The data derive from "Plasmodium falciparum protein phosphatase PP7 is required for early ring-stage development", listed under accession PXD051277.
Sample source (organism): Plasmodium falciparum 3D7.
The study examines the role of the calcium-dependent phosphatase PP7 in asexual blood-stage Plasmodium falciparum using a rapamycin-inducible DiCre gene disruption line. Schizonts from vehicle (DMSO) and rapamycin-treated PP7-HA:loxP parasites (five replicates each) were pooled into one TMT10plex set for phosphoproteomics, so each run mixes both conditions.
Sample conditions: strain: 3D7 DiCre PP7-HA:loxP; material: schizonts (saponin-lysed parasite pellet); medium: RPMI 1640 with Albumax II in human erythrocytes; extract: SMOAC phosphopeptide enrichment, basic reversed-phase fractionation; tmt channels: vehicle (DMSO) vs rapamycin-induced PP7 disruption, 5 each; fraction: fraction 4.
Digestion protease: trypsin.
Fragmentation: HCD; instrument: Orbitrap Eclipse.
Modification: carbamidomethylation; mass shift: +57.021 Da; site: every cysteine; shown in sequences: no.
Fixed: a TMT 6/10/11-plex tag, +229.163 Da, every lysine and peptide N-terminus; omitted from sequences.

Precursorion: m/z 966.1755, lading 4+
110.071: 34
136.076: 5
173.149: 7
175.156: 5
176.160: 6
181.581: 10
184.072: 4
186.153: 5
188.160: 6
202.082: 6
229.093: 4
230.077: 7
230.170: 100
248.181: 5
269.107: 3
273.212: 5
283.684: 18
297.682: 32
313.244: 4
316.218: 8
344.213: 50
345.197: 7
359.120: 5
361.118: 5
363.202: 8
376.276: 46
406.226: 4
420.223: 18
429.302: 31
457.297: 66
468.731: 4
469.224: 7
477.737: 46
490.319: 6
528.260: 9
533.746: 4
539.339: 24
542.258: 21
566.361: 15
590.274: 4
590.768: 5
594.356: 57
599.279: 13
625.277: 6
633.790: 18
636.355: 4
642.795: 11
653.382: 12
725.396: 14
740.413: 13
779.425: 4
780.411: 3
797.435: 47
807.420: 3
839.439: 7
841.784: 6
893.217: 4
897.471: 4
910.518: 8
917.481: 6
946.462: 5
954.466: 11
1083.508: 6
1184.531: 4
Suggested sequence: NIHMNDENSLMDNDGERNNS[Phospho]NNNIGSNYK
How sure: moderate
Alternative assignments: NIHMNDENS[Phospho]LMDNDGERNNSNNNIGSNYK [very weak]
The site of the modification is ambiguous.
Species: Plasmodium falciparum; Measured neutral mass: 3860.673 Da
Fragment ions, assuming the first: 230.170 -> tag ion; 457.297 -> b2; 594.356 -> b3; 344.213 -> b1; 797.435 -> y5; 477.737 -> b6^2+; 376.276 -> y1; 110.071 -> imm H; 297.682 -> b3^2+; 429.302 -> a2; 539.339 -> y2; 542.258 -> b7^2+; 420.223 -> b5^2+; 633.790 -> b9-H2O^2+; 566.361 -> a3; 725.396 -> b4; 599.279 -> b8^2+; 740.413 -> y4; 653.382 -> y3; 642.795 -> b9^2+; 954.466 -> b6; 910.518 -> y6; 316.218 -> a1; 363.202 -> b4^2+; 230.077 -> int. ND; 839.439 -> b5; 469.224 -> b6-NH3^2+; 1083.508 -> b7; 202.082 -> int. NS; 590.768 -> b8-NH3^2+; 136.076 -> imm Y; 946.462 -> y15-H3PO4^2+; 361.118 -> int. MND; 359.120 -> int. NDE; 184.072 -> int. NS-H2O; 468.731 -> b6-H2O^2+; 590.274 -> b8-H2O^2+; 229.093 -> int. NN; 636.355 -> y3-NH3; 533.746 -> b7-NH3^2+; 779.425 -> y5-H2O; 269.107 -> int. HM; 780.411 -> y5-NH3